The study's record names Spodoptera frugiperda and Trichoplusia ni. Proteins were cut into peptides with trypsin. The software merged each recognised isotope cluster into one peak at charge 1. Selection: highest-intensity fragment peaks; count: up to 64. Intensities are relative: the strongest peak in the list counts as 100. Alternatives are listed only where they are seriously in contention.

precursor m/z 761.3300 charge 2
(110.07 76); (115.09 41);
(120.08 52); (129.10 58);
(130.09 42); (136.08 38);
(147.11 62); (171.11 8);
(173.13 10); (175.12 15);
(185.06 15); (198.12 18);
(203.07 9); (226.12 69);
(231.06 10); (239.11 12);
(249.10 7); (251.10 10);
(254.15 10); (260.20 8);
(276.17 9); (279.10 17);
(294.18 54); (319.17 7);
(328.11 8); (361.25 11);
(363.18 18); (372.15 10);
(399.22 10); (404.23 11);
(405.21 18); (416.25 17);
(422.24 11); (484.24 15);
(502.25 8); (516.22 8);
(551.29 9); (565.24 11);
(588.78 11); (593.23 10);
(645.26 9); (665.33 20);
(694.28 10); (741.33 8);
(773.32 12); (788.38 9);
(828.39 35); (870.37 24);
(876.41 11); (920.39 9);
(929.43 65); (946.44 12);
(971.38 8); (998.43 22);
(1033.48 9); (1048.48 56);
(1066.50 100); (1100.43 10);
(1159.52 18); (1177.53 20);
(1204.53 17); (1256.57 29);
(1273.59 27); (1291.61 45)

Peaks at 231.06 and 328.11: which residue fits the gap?
The two peaks differ by 97.05; this matches proline (P), residue mass 97.05.

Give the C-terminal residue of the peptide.
Lysine, written K.

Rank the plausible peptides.
DDPQHTYNEQFK
Estimated confidence: probable, 90%
Next best: none

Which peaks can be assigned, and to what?
- y1, 147.11
- y2, 294.18
- y3, 422.24
- y4, 551.29
- y5, 665.33
- y6, 828.39
- y7, 929.43
- y8, 1066.50
- y10, 1291.61
- b2, 231.06
- b3, 328.11
- b5, 593.23
- b6, 694.28
- b8, 971.38
- b9, 1100.43
- y1-H2O, 129.10
- y1-NH3, 130.09
- y2-H2O, 276.17
- y3-H2O, 404.23
- y3-NH3, 405.21
- y8-H2O, 1048.48
- y9-NH3, 1177.53
- y9-H2O++, 588.78
- y10-H2O, 1273.59
- a2, 203.07
- a5, 565.24
- internal PQ-CO, 198.12
- internal PQ, 226.12
- internal HT, 239.11
- internal PQH, 363.18
- internal NEQ, 372.15
- internal HTYN, 516.22
- internal PQHTYN, 741.33
- immonium H, 110.07
- immonium F, 120.08
- immonium Y, 136.08

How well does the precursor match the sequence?
Error -5.1 ppm vs. calculated m/z 761.3339.

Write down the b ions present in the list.
b2, b3, b5, b6, b8 and b9.